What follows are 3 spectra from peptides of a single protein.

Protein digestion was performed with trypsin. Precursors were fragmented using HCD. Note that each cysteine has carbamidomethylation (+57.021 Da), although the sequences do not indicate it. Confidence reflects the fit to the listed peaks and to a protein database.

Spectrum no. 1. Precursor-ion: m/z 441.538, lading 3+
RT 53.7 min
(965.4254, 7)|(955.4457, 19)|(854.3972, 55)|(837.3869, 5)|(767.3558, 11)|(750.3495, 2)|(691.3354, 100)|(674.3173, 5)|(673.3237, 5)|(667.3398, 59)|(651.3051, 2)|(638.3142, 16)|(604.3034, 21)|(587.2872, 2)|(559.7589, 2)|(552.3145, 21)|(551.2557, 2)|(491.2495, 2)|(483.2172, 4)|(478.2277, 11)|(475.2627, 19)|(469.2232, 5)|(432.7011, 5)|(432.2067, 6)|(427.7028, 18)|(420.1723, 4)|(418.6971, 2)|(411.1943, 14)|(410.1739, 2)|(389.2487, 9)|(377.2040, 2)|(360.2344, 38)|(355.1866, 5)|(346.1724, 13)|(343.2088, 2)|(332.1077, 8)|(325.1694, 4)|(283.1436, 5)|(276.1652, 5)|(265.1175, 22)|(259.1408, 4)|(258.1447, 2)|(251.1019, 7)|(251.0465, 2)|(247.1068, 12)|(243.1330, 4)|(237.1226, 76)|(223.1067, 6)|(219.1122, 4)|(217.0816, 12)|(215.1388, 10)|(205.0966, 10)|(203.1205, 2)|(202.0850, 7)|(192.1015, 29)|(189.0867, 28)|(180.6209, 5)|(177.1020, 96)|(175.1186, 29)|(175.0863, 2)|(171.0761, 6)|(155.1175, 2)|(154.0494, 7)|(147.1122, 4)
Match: GFYTYSEDGKR
Certainty: 99%
Ion assignments:
ion	m/z
y1	175.1186
y3	360.2344
y3^2	180.6209
y4	475.2627
y5	604.3034
y6	691.3354
y6^2	346.1724
y7	854.3972
y7^2	427.7028
y8	955.4457
y8^2	478.2277
y9^2	559.7589
b2	205.0966
y3-NH3	343.2088
y6-H2O	673.3237
y7-H2O^2	418.6971
y8-H2O^2	469.2232
a2	177.1020
internal YS-CO	223.1067
internal YT-CO	237.1226
internal YT-H2O	247.1068
internal YS	251.1019
internal YT	265.1175
Likely co-fragmented peptide: SEDYLTR/2 at m/z 442.21, with b2 217.0816, y2 276.1652, b3 332.1077, y3 389.2487, y4 552.3145, y5 667.3398

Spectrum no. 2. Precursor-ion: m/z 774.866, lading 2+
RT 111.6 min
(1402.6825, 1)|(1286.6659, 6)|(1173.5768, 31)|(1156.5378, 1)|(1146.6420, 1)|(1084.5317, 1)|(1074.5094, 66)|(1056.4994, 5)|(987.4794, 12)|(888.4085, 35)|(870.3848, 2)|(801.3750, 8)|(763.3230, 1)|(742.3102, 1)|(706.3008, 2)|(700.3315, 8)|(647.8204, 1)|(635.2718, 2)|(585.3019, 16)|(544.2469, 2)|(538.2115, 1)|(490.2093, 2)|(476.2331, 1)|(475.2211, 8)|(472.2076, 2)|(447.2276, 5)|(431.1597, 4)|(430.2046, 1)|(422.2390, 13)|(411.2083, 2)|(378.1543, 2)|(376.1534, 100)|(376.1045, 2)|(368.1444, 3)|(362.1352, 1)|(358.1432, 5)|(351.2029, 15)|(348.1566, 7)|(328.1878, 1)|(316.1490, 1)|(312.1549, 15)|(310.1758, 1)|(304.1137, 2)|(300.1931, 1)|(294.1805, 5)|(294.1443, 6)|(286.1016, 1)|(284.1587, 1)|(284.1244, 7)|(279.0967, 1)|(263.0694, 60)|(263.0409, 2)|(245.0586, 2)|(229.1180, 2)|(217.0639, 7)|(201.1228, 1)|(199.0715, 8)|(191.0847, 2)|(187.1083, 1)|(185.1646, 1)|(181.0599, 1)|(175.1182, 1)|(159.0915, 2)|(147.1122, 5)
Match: M[Oxidation]DLVSVSTDYAGFK
Certainty: 99%
Ion assignments:
ion	m/z
y1	147.1122
y2	294.1805
y3	351.2029
y4	422.2390
y5	585.3019
y6	700.3315
y7	801.3750
y8	888.4085
y9	987.4794
y10	1074.5094
y11	1173.5768
y12	1286.6659
b2	263.0694
b3	376.1534
b4	475.2211
y10-H2O	1056.4994
b2-CH4SO	199.0715
b2-H2O	245.0586
b3-CH4SO	312.1549
b3-H2O	358.1432
b5-H2O	544.2469
a3	348.1566
a4	447.2276
internal VS	187.1083
internal DL-CO	201.1228
internal DL	229.1180
internal DY	279.0967
internal STD-H2O	286.1016
internal LVS	300.1931
internal STD	304.1137
internal DLV	328.1878

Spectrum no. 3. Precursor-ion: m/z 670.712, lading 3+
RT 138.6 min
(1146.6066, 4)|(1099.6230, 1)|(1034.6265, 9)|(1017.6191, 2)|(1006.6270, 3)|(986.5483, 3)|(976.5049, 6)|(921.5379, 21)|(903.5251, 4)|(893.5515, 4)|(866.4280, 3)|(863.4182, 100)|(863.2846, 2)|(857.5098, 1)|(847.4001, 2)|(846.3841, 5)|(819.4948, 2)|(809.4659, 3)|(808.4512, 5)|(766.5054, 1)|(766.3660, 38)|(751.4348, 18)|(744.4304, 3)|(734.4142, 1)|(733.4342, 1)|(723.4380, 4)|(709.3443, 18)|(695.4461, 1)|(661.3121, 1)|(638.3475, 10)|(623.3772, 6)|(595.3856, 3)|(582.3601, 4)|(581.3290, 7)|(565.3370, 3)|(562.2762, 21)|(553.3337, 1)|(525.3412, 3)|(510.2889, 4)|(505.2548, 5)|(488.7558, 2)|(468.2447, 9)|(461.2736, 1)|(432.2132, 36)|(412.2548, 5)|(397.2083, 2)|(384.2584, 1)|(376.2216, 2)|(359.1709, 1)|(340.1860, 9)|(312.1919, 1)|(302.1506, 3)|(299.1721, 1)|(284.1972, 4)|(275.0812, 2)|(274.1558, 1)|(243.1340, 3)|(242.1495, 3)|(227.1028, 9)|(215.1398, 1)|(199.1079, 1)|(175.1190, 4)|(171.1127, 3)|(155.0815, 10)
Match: IGLPEIQLGILPGFGGCIR
Certainty: 99%
Ion assignments:
ion	m/z
y1	175.1190
y4	505.2548
y5	562.2762
y6	709.3443
y7	766.3660
y8	863.4182
y8^2	432.2132
y9	976.5049
y9^2	488.7558
y11	1146.6066
b2	171.1127
b3	284.1972
b5	510.2889
b6	623.3772
b7	751.4348
b9	921.5379
b10	1034.6265
y8-NH3	846.3841
b7-NH3	734.4142
b9-H2O	903.5251
a7	723.4380
a10	1006.6270
internal PG	155.0815
internal PE-CO	199.1079
internal EI-CO	215.1398
internal PE	227.1028
internal IQ	242.1495
internal EI	243.1340
internal GGC	275.0812
internal QLG	299.1721
internal PGF	302.1506
internal LPE	340.1860
internal PGFG	359.1709
internal GLPE	397.2083
internal IQLG	412.2548
internal PEIQ	468.2447
internal PEIQL	581.3290
internal PEIQLG	638.3475

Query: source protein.
enoyl-CoA hydratase (B9G79_09875, A0A1Z3N8R3, Bdellovibrio bacteriovorus).

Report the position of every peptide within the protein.
IGLPEIQLGILPGFGGCIR (134-152), MDLVSVSTDYAGFK (383-396), GFYTYSEDGKR (591-601).

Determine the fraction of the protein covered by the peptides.
The coverage comes to 44 of 717 residues, or 6%.